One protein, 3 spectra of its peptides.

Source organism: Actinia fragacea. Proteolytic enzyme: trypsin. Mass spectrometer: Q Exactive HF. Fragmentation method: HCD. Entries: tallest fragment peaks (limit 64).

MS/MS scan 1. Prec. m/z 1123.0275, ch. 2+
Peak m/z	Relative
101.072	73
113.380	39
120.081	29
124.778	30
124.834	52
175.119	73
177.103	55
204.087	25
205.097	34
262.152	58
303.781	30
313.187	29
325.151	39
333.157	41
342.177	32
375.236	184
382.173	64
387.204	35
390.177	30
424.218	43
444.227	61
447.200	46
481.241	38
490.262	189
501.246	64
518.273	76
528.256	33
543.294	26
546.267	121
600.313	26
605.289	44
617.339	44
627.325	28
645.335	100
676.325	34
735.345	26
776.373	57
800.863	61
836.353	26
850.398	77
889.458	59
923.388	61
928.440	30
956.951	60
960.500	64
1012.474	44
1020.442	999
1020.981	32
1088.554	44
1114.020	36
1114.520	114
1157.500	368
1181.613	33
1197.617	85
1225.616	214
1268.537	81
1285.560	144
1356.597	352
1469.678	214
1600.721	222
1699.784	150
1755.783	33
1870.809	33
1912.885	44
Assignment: GFQGGVVMLAQHPSC[Carbamidomethyl]ADDISR
Estimated probability: 99%
Other candidates: -
Explained peaks: {"y1": 175.119, "y2": 262.152, "y3": 375.236, "y4": 490.262, "y5": 605.289, "y6": 676.325, "y7": 836.353, "y8": 923.388, "y9": 1020.442, "y10": 1157.500, "y11": 1285.560, "y12": 1356.597, "y13": 1469.678, "y13^2": 735.345, "y14": 1600.721, "y14^2": 800.863, "y15": 1699.784, "y15^2": 850.398, "y17^2": 928.440, "y18": 1912.885, "y18^2": 956.951, "y19^2": 1020.981, "b2": 205.097, "b3": 333.157, "b4": 390.177, "b5": 447.200, "b6": 546.267, "b7": 645.335, "b8": 776.373, "b9": 889.458, "b10": 960.500, "b11": 1088.554, "b12": 1225.616, "b17": 1755.783, "b18": 1870.809, "y11-NH3": 1268.537, "y19-NH3^2": 1012.474, "b6-H2O": 528.256, "b7-H2O": 627.325, "a2": 177.103, "a6": 518.273, "a7": 617.339, "a12": 1197.617, "precursor-H2O^2": 1114.020, "precursor-NH3^2": 1114.520, "int. LAQ": 313.187, "int. QGGV": 342.177, "int. GVVM": 387.204, "int. MLAQ": 444.227, "imm Q": 101.072, "imm F": 120.081}

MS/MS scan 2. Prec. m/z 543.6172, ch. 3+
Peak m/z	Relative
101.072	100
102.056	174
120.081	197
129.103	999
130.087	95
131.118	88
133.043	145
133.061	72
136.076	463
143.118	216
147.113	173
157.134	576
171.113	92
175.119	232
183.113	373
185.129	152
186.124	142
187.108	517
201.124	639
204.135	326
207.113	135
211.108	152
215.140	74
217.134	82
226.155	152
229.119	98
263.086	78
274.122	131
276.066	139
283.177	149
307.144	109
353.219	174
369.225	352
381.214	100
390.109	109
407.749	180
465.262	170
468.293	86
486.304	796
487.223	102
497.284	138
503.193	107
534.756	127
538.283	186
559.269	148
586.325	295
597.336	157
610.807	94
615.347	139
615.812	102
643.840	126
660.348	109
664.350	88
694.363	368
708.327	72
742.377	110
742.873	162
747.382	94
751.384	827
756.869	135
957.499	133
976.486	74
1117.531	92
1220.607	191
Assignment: EVGLLC[Carbamidomethyl]DNIEPGKGK
Estimated probability: 99%
Other candidates: -
Explained peaks: {"y1": 147.113, "y2": 204.135, "y5": 486.304, "y6": 615.347, "y9": 957.499, "y10": 1117.531, "y10^2": 559.269, "y11^2": 615.812, "b2": 229.119, "y1-H2O": 129.103, "y1-NH3": 130.087, "y2-H2O": 186.124, "y2-NH3": 187.108, "y6-H2O": 597.336, "b2-H2O": 211.108, "b4-H2O": 381.214, "a1": 102.056, "a2": 201.124, "int. PGK": 283.177, "int. C[Carbamidomethyl]DN": 390.109, "int. LC[Carbamidomethyl]DN": 503.193, "imm C(cam)": 133.043}

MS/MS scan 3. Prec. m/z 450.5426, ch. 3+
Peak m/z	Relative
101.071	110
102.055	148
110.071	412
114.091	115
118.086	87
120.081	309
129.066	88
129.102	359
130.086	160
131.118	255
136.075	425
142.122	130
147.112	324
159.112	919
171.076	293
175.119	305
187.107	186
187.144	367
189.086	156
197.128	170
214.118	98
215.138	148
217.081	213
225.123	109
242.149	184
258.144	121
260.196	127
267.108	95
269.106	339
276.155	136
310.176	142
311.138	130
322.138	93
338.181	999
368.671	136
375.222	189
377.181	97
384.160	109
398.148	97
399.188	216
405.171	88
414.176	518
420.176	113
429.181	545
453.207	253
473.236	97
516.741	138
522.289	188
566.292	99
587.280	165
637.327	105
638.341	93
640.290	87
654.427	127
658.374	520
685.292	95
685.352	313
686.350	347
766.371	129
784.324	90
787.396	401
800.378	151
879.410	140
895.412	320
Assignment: SVMHEEALDYR
Estimated probability: 99%
Other candidates: -
Explained peaks: {"y1": 175.119, "y2": 338.181, "y3": 453.207, "y4": 566.292, "y5": 637.327, "y6": 766.371, "y7": 895.412, "y8^2": 516.741, "b2": 187.107, "b7": 784.324, "a2": 159.112, "int. MHE": 398.148, "imm E": 102.055, "imm H": 110.071, "imm Y": 136.075}

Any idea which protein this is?
Golgi apparatus protein 1-like isoform X1 (LOC116292546, A0A6P8HIS0, Actinia tenebrosa).

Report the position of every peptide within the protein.
GFQGGVVMLAQHPSCADDISR (88-108), SVMHEEALDYR (956-966), EVGLLCDNIEPGKGK (978-992).

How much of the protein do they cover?
Of 1141 residues, they cover 47 (4%).